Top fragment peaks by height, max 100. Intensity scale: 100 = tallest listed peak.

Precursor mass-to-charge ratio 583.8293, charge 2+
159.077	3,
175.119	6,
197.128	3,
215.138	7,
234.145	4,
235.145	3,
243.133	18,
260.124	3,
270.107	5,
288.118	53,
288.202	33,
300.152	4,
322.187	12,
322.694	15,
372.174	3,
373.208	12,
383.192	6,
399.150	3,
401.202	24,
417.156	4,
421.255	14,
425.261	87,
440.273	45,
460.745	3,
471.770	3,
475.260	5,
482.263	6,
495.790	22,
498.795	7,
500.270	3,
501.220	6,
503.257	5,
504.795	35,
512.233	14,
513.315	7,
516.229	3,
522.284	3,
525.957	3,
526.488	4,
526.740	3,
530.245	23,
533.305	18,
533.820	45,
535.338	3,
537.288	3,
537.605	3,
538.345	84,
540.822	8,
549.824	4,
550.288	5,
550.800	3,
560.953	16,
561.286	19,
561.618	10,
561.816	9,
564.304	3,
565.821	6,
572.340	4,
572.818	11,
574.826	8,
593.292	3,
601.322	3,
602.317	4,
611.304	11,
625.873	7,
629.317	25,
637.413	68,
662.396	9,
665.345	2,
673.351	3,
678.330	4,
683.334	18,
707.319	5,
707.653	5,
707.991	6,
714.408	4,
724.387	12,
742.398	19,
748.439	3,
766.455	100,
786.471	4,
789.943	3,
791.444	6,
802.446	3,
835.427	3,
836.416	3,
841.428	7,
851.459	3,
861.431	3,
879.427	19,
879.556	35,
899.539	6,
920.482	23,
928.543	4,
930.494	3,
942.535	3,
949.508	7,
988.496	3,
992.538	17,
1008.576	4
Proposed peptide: TGEIQ[Deamidated]VLHLR
Conf.: near certain
Modifications: deamidation on Q5
Calculated mass: 1165.6455 Da
Precursor error: -1.3 ppm
Matched intensity: 62%
Bonds covered: 9 of 9
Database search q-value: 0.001
Neutral mass: 1165.644 Da
Stretches of unproven order: none
Identified fragments:
* 159.077 = b2
* 175.119 = y1
* 215.138 = internal EI-CO
* 243.133 = internal EI
* 260.124 = a3
* 270.107 = b3-H2O
* 288.118 = b3
* 288.202 = y2
* 300.152 = internal GEI
* 372.174 = internal EIQ[Deamidated]
* 373.208 = a4
* 383.192 = b4-H2O
* 401.202 = b4
* 425.261 = y3
* 440.273 = y7++
* 495.790 = y8-H2O++
* 504.795 = y8++
* 512.233 = b5-H2O
* 530.245 = b5
* 533.305 = y9++
* 538.345 = y4
* 574.826 = prec-H2O++
* 601.322 = a6
* 611.304 = b6-H2O
* 629.317 = b6
* 637.413 = y5
* 724.387 = b7-H2O
* 742.398 = b7
* 766.455 = y6
* 992.538 = b9
* 1008.576 = y8

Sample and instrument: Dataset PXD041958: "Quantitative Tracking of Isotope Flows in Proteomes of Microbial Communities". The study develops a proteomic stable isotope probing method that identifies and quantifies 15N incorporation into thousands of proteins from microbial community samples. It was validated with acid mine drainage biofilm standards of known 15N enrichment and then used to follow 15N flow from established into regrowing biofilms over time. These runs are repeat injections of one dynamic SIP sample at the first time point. Conditions of this sample: organism: acid mine drainage microbial community; material: biofilm; time: time point 0; setting: laboratory bioreactor, 40 °C, aerobic. Proteins were cut into peptides with trypsin. Spectra were recorded on LTQ Orbitrap Velos using CID fragmentation.